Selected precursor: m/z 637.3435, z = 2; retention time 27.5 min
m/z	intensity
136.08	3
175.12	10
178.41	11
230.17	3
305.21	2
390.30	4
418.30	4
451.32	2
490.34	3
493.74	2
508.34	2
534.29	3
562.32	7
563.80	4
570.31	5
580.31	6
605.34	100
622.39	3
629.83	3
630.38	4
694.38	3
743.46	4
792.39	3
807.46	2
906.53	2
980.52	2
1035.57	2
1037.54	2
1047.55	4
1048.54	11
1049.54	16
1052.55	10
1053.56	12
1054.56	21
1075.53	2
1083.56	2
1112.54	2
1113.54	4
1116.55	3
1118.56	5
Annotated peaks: {"175.12": "y(1)+", "580.31": "y(4)+", "418.30": "b(1)+", "694.38": "b(3)+", "807.46": "b(4)+", "792.39": "y(6)-CH4SO+", "630.38": "b(3)-CH4SO+", "743.46": "b(4)-CH4SO+", "906.53": "b(5)-CH4SO+", "1035.57": "b(6)-CH4SO+", "390.30": "a(1)+", "605.34": "precursor-CH4SO++", "136.08": "imm. Y", "305.21": "intact tag"}
Putative IDs:
#1 (+304.21)-LM(+15.99)ELYER 90%
Modified residues: a TMTpro tag on the N-terminus and oxidation on M2 | Chemical formula: C50[13C]7H93N11[15N]2O17S | Calculated mass: 1272.6709 Da | Precursor mass error: +1.2 ppm | Explained intensity: 51% | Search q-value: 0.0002 | Species: Homo sapiens

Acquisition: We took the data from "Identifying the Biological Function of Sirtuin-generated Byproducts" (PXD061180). Organism of origin: Homo sapiens. Cleavage enzyme: trypsin. MS instrument: Orbitrap Fusion Lumos | fragmentation: HCD.